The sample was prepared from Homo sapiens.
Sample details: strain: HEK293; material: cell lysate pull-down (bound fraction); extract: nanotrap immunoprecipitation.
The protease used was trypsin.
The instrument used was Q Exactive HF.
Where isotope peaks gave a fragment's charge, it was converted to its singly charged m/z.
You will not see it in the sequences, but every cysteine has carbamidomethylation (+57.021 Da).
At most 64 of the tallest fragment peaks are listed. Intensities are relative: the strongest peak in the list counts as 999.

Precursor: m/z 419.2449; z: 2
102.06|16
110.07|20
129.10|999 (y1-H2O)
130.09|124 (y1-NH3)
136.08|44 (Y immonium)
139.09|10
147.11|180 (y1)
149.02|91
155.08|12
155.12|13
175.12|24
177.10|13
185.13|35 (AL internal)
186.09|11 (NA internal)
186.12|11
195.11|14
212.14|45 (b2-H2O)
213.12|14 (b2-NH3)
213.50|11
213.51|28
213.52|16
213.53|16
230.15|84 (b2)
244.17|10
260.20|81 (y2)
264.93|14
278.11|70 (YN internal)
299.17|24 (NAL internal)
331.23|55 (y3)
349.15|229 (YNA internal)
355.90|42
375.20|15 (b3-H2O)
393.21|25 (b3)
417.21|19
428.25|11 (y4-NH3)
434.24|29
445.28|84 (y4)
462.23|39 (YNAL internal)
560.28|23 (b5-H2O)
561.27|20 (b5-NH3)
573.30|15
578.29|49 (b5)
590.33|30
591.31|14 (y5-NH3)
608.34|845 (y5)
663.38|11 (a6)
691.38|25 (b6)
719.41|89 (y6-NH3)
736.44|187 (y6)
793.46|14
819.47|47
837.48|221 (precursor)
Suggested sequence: TKYNALK
Assignment confidence: 99%
Modified residues: none | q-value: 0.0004